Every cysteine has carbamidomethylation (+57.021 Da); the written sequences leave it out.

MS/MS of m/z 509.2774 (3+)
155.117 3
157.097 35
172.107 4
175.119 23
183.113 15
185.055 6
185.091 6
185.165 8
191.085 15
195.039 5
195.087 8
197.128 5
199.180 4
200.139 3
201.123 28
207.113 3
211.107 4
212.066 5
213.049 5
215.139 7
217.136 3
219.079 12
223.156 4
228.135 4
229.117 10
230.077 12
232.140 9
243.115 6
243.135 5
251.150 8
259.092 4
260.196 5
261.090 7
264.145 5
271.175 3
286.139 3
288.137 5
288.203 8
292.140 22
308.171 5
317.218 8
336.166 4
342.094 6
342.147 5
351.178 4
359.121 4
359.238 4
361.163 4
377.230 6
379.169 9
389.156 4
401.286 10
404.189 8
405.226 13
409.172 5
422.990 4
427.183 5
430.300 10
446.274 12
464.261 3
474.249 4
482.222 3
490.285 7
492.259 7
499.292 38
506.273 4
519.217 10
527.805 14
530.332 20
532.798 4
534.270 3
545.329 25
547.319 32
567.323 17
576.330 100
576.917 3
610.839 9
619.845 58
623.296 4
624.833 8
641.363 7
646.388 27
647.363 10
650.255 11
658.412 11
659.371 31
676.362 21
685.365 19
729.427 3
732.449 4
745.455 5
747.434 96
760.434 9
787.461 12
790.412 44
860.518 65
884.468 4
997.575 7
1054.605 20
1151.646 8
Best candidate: GVMSPGHLTVTSALR (confident)
Monoisotopic mass: 1524.8082 Da
Error: +1.4 ppm
Matched intensity: 62%
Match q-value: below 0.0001
From protein: GTP cyclohydrolase 1 (folE, O66603)
Residues: 150-164
Species: Aquifex aeolicus
Measured neutral mass: 1524.810 Da
Order not fixed by the main ion series: G1-V2
What each peak is:
175.119,y1
288.203,y2
359.238,y3
446.274,y4
547.319,y5
646.388,y6
747.434,y7
860.518,y8
997.575,y9
499.292,y9(2+)
1054.605,y10
527.805,y10(2+)
1151.646,y11
576.330,y11(2+)
619.845,y12(2+)
685.365,y13(2+)
157.097,b2
288.137,b3
271.175,y2-17
729.427,y7-18
490.285,y9-18(2+)
567.323,y11-18(2+)
610.839,y12-18(2+)
183.113,internal TV-18
185.091,internal SP
191.085,internal MS-28
195.087,internal GH
197.128,internal LT-18
201.123,internal TV
215.139,internal LT
219.079,internal MS
223.156,internal HL-28
251.150,internal HL
292.140,internal PGH
308.171,internal GHL
379.169,internal SPGH
405.226,internal PGHL
506.273,internal PGHLT

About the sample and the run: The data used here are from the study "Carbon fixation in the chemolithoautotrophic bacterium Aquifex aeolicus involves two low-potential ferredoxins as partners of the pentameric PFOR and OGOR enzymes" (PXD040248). organism=Aquifex aeolicus. Experimental condition: strain: VF5; material: cells; medium: SME mineral medium with thiosulfate under H2/CO2; time: late exponential phase; extract: total protein extract (5% SDS), S-Trap digestion. The protease used was trypsin. Mass spectrometer: Q Exactive. Fragmentation method: HCD.